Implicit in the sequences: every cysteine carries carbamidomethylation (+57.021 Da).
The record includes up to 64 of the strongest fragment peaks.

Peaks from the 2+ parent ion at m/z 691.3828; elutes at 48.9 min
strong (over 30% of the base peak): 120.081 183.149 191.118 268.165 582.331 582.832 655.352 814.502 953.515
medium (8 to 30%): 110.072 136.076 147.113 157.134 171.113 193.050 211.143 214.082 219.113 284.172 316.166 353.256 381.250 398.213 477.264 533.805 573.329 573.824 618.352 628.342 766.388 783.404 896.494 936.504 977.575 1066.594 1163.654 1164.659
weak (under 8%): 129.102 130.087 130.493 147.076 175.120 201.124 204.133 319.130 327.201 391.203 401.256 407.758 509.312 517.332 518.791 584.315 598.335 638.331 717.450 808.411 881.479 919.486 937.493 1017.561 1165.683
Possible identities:
* FAPLGLQGSINHK | confident
Modified residues: none
Molecular formula: C63H100N18O17
Bond coverage: 10 of 12
Termini: one end was not made by the enzyme
Order not fixed by the main ion series: F1-A2, S9-I10
Matched peaks: 110.072 (immonium H) | 120.081 (immonium F) | 129.102 (y1-H2O) | 130.087 (y1-NH3) | 147.113 (y1) | 171.113 (internal LG) | 183.149 (internal PL-CO) | 191.118 (a2) | 201.124 (internal SI) | 211.143 (internal PL) | 219.113 (b2) | 268.165 (internal PLG) | 284.172 (y2) | 316.166 (b3) | 381.250 (internal PLGL) | 398.213 (y3) | 477.264 (y9^2) | 509.312 (internal PLGLQ) | 533.805 (y10^2) | 573.329 (y11-H2O^2) | 573.824 (y11-NH3^2) | 582.331 (y11^2) | 582.832 (y11^2 isotope) | 598.335 (y5) | 638.331 (y6-NH3) | 655.352 (y6) | 766.388 (y7-NH3) | 783.404 (y7) | 896.494 (y8) | 953.515 (y9) | 1066.594 (y10) | 1163.654 (y11)

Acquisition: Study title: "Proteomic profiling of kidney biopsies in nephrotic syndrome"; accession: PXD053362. Sample origin: Homo sapiens. Enzymatic digestion was performed using trypsin. The mass spectrometer used was Orbitrap Exploris 480, with HCD as the fragmentation method.